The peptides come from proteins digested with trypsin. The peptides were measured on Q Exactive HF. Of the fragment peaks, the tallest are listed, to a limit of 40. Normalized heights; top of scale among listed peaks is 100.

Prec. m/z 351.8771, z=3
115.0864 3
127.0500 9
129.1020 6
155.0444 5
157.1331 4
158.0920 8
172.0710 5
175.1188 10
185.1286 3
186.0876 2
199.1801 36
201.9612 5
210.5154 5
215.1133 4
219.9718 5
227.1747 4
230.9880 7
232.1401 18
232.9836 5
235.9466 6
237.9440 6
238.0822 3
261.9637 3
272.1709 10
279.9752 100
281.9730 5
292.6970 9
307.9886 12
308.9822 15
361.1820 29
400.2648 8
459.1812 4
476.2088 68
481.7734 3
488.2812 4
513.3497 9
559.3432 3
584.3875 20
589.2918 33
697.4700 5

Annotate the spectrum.
175.12 y1; 272.17 y2; 400.26 y3; 513.35 y4; 584.39 y5; 292.70 y5(2+); 697.47 y6; 172.07 b2; 158.09 y1-NH3; 155.04 b2-NH3

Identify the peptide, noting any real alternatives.
GNNALAIKPR [0.99]

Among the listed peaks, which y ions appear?
y1, y2, y3, y4, y5 and y6.

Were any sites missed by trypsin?
No site was missed.

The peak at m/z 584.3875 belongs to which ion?
m/z 584.3875 is y5: the last 5 residues (AIKPR), charge 1+.